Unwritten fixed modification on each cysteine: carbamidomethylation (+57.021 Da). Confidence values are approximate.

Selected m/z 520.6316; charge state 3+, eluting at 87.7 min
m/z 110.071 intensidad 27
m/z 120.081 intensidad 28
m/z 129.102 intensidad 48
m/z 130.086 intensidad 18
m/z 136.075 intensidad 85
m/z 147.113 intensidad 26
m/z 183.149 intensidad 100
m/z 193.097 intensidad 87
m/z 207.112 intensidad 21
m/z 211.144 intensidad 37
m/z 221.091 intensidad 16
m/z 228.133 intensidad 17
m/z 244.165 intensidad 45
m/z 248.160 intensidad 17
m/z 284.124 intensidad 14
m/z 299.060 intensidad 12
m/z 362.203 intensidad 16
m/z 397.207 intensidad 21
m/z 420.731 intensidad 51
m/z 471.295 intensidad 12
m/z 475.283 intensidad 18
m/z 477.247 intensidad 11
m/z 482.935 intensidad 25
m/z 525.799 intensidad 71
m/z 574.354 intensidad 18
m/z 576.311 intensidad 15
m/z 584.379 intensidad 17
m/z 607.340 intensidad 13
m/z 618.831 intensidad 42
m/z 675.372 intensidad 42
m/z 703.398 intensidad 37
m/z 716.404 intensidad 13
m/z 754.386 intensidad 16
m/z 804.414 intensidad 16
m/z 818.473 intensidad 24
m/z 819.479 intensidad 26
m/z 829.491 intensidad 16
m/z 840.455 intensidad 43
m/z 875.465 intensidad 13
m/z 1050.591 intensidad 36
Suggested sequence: LPIGEPLHEVLNTK (prob. 99%)
Mods: none
Elemental formula: C71H118N18O21
Theoretical neutral mass: 1558.8719 Da
Precursor mass error: +0.7 ppm
Bond coverage: 12 of 13
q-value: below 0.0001
Source protein: ECI1_2 (MEDL_64476, A0A8S3V8X7)
Location: 139-152
Peak identities: 110.071 -> imm. H, 129.102 -> y1-18, 130.086 -> y1-17, 147.113 -> y1, 183.149 -> a2, 211.144 -> b2, 228.133 -> internal LN, 248.160 -> y2, 284.124 -> internal GEP, 362.203 -> y3, 397.207 -> internal PIGE, 420.731 -> y7^2, 475.283 -> y4, 477.247 -> internal EPLH, 482.935 -> y13^3, 525.799 -> y9^2, 574.354 -> y5, 576.311 -> internal PLHEV, 607.340 -> b6, 618.831 -> y11^2, 675.372 -> y12^2, 703.398 -> y6, 840.455 -> y7, 1050.591 -> y9

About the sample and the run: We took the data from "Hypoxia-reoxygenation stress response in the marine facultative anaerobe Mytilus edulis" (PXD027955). Source organism: Mytilus edulis. Experimental condition: material: digestive gland mitochondria; extract: phosphoprotein enrichment; treatment: hypoxia-reoxygenation (10 min anoxia, 15 min reoxygenation). Protein digestion was performed with trypsin. Data acquired on Q Exactive.